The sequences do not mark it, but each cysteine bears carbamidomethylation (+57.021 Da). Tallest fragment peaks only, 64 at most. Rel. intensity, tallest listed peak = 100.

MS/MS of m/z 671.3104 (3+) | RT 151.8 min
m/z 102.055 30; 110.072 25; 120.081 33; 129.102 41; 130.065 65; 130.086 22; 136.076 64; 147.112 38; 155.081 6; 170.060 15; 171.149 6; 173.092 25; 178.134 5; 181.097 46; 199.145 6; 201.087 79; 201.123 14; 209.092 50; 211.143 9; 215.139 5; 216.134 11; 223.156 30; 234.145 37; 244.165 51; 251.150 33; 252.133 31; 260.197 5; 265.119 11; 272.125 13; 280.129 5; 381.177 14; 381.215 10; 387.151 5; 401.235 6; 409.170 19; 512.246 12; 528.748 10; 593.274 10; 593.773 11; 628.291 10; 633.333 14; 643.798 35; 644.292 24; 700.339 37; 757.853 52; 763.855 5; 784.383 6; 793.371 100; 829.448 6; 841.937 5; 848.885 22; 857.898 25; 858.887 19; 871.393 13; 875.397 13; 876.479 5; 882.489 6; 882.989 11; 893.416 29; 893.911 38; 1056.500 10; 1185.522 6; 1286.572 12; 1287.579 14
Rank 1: EPAEADITELCRDMFSK
Match confidence: secure
Mass error: +3.3 ppm
Explained intensity: 60%
Bond coverage: 13 of 16
Species: Homo sapiens
Observed mass: 2010.909 Da
Order taken from the database: L10-D13
Assignments: y1+ 147.112, y2+ 234.145, y3+ 381.215, y4+ 512.246, y8+ 1056.500, y8++ 528.748, y9+ 1185.522, y9++ 593.274, y10+ 1286.572, y10++ 643.798, y11++ 700.339, y12++ 757.853, y13++ 793.371, y14++ 857.898, y15++ 893.416, y16+++ 628.291, y1-H2O+ 129.102, y1-NH3+ 130.086, y2-H2O+ 216.134, y14-H2O++ 848.885, b2-H2O+ 209.092, b3-H2O+ 280.129, b4-H2O+ 409.170, a1+ 102.055, int. AE-CO 173.092, int. AE 201.087, int. IT 215.139, int. AEA 272.125, int. AEAD 387.151, immonium F 120.081, y9++ iso1 593.773, y15++ iso1 893.911, y10+ iso1 1287.579

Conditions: Taxonomy: Homo sapiens. Recorded for this sample: method: Q Exactive, LC-MS/MS. enzyme=trypsin. Which fragmentation method? HCD.